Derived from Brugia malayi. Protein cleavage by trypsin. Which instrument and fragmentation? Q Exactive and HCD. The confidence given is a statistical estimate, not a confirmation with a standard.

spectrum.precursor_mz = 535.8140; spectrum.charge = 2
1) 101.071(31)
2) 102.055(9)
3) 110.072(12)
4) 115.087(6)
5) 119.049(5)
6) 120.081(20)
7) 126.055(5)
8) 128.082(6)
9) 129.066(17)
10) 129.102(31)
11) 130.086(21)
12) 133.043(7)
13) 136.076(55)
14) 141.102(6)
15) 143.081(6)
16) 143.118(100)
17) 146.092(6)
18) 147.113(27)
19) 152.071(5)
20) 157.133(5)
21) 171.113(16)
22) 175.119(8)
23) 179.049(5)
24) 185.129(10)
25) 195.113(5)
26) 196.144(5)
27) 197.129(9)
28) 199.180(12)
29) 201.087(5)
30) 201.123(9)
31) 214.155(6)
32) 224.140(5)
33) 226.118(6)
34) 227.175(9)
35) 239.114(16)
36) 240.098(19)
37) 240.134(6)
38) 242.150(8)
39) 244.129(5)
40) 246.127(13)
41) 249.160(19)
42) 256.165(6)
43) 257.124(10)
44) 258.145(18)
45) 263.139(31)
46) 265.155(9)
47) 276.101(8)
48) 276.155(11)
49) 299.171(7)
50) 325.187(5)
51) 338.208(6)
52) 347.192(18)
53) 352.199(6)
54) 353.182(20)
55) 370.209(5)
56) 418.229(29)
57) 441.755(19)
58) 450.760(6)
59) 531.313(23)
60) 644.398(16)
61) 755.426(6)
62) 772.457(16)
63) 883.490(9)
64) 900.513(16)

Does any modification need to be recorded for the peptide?
None to report.

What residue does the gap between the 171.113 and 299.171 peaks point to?
The two peaks differ by 128.058; this matches glutamine (Q), residue mass 128.059.

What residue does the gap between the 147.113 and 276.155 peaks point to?
Observed 129.042, residue mass 129.043, matched to glutamate (E).

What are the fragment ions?
mz,ion
147.113,y1 +K
276.155,y2 +E
347.192,y3 +A
418.229,y4 +A
531.313,y5 +L
644.398,y6 +L
772.457,y7 +Q
900.513,y8 +Q
450.760,y8(2+)
171.113,b2 +GI
299.171,b3 +Q
129.102,y1-H2O
130.086,y1-NH3
258.145,y2-H2O
755.426,y7-NH3
883.490,y8-NH3
441.755,y8-H2O(2+)
143.118,a2
115.087,int(AA-CO)
143.081,int(AA)
157.133,int(LA-CO)
185.129,int(LA)
199.180,int(LL-CO)
201.087,int(AE)
214.155,int(IQ-CO)
227.175,int(LL)
242.150,int(IQ)
256.165,int(LAA)
257.124,int(QQ)
370.209,int(IQQ)
101.071,imm. Q
102.055,imm. E

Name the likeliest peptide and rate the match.
GIQQLLAAEK [secure, 99%]

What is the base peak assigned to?
Peak m/z 143.118 -> a2: the first 2 residues (GI), charge 1+, minus CO.